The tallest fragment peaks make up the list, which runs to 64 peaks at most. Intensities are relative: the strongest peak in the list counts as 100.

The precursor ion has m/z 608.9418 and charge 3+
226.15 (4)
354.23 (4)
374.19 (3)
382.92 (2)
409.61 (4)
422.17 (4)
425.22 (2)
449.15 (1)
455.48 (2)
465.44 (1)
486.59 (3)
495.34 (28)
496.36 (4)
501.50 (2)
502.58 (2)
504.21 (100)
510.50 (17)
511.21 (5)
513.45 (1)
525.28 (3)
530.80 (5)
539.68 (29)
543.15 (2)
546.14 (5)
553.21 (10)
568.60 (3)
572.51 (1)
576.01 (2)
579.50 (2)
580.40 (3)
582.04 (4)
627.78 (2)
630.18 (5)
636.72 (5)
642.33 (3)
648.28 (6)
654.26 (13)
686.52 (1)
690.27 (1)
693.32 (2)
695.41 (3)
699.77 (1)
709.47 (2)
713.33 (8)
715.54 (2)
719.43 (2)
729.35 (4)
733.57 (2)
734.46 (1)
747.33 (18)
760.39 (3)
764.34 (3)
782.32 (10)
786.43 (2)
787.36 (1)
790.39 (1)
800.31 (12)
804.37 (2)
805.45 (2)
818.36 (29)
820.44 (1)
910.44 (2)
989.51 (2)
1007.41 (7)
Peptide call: C[Carbamidomethyl]IC[Propionamide]TVVAPQQTMC[Carbamidomethyl]SR (0.70); alternatively none of these (0.30)
Measured neutral mass: 1823.804 Da
Fragment assignments:
m/z 422.17: y3
m/z 553.21: y4
m/z 654.26: y5
m/z 782.32: y6
m/z 1007.41: y8
m/z 504.21: y8++
m/z 539.68: y9++
m/z 648.28: b5
m/z 747.33: b6
m/z 818.36: b7
m/z 764.34: y6-H2O
m/z 495.34: y8-H2O++
m/z 729.35: b6-H2O
m/z 800.31: b7-H2O
m/z 693.32: b12-H2O++

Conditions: Species in the dataset: Mus musculus and Rattus norvegicus. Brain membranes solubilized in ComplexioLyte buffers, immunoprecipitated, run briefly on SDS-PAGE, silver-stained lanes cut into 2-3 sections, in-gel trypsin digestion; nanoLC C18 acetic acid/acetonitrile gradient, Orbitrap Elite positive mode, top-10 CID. Sample conditions: method: Orbitrap Elite, nanoLC-MS/MS, CID top-10, positive; genotype: wild type; treatment: affinity purification with anti-His-tag antibody. The protease used was trypsin. Dissociation method: CID. Fragment m/z values are accurate only to about 0.5.